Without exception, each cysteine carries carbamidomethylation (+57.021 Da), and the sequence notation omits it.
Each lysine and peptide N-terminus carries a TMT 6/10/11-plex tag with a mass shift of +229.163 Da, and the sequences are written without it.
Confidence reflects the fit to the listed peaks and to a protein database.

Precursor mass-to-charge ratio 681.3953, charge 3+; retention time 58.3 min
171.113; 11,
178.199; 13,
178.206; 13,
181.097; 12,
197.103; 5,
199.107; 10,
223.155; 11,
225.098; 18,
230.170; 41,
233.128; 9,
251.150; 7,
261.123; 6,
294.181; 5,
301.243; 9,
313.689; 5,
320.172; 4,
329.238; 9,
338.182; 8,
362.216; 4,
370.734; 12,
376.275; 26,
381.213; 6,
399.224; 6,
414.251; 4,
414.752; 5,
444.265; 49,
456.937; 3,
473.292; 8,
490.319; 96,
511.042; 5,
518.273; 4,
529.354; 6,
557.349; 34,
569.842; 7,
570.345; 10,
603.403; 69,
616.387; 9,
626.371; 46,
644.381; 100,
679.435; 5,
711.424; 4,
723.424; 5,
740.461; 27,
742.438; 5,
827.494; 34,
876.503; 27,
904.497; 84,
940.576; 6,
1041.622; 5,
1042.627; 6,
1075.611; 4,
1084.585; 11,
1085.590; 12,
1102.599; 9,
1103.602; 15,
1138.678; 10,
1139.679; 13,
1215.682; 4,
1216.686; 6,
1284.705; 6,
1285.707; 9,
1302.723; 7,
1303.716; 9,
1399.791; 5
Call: VDLSPYPTISHINK
Estimated probability: 0.99
PTMs: only the fixed ones
Elemental formula: C88[13C]8H154N20[15N]2O26
Precursor mass error: +1.3 ppm
Matched intensity: 89%
Bond coverage: 12 of 13
Observed mass: 2041.164 Da
Annotated peaks:
171.113; 11 int(PT-CO),
178.199; 13 none,
178.206; 13 none,
181.097; 12 int(PT-H2O),
197.103; 5 int(SH-CO),
199.107; 10 int(PT),
223.155; 11 int(HI-CO),
225.098; 18 int(SH),
230.170; 41 tag ion,
233.128; 9 int(PY-CO),
251.150; 7 int(HI),
261.123; 6 int(PY),
294.181; 5 none,
301.243; 9 a1,
313.689; 5 none,
320.172; 4 int(ISH-H2O),
329.238; 9 b1,
338.182; 8 int(ISH),
362.216; 4 none,
370.734; 12 y4 2+,
376.275; 26 y1,
381.213; 6 none,
399.224; 6 int(PTIS),
414.251; 4 y5 2+,
414.752; 5 y5 2+ M+1,
444.265; 49 b2,
456.937; 3 none,
473.292; 8 y2-NH3,
490.319; 96 y2,
511.042; 5 none,
518.273; 4 none,
529.354; 6 a3,
557.349; 34 b3,
569.842; 7 y8 2+,
570.345; 10 none,
603.403; 69 y3,
616.387; 9 a4,
626.371; 46 b4-H2O,
644.381; 100 b4,
679.435; 5 none,
711.424; 4 none,
723.424; 5 b5-H2O,
740.461; 27 y4,
742.438; 5 none,
827.494; 34 y5,
876.503; 27 a6,
904.497; 84 b6,
940.576; 6 y6,
1041.622; 5 y7,
1042.627; 6 none,
1075.611; 4 none,
1084.585; 11 b8-H2O,
1085.590; 12 b8-H2O M+1,
1102.599; 9 b8,
1103.602; 15 none,
1138.678; 10 y8,
1139.679; 13 y8 M+1,
1215.682; 4 b9,
1216.686; 6 none,
1284.705; 6 b10-H2O,
1285.707; 9 b10-H2O M+1,
1302.723; 7 b10,
1303.716; 9 b10 M+1,
1399.791; 5 none

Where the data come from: The specimen is from Mus musculus. Recorded for this sample: run type: fraction series; material: liver; genotype: Hlcs floxed; time: 24 h fasted; tmt mix: eGFP-injected control and iCre-injected Hlcs liver knockout; fraction: 10. The digestion used trypsin. Setup: Orbitrap Fusion Lumos, HCD.